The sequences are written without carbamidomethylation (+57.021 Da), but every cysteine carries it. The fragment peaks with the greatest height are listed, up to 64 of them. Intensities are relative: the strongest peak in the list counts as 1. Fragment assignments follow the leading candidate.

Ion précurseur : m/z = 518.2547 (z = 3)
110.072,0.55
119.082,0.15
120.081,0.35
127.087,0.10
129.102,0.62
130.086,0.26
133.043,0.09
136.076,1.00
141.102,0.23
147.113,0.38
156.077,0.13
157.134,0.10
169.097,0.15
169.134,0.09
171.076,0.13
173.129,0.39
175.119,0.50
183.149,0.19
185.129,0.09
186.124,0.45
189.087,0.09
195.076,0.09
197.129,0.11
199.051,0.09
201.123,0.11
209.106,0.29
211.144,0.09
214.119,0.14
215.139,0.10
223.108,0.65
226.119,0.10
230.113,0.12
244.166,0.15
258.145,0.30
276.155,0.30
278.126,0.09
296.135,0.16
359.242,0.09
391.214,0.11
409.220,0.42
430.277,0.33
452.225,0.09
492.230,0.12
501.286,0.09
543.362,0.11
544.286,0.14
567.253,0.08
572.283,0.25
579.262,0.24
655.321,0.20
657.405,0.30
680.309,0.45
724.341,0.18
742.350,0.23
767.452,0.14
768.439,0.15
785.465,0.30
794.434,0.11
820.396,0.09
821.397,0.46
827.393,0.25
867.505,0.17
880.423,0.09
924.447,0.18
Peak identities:
* 147.11 = y1
* 276.16 = y2
* 492.23 = y4
* 579.26 = y5
* 680.31 = y6
* 880.42 = y8
* 209.11 = b2
* 296.14 = b3
* 409.22 = b4
* 572.28 = b5
* 129.10 = y1-H2O
* 130.09 = y1-NH3
* 258.15 = y2-H2O
* 278.13 = b3-H2O
* 655.32 = b6-H2O
* 742.35 = b7-H2O
* 544.29 = a5
* 110.07 = imm H
* 136.08 = imm Y
Interpretation: HASLYTSLTSTDEK (high, 99%)
Calculated mass: 1551.7417 Da
Precursor mass error: +0.4 ppm
Bond coverage: 10 of 13
Stretches of unproven order: H1-A2, S7-L8, T11-D12

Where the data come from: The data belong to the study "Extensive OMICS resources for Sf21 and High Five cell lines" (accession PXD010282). Species in the dataset: Spodoptera frugiperda and Trichoplusia ni. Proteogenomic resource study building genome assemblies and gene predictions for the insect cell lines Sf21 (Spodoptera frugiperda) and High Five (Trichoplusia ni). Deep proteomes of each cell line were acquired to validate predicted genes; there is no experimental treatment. Conditions of this sample: strain: Sf21; material: cells; extract: tryptic peptides, high pH reversed-phase prefractionated; method: MaxQuant Andromeda peak list, HCD FTMS. Protease used: trypsin. The software merged each recognised isotope cluster into one peak at charge 1.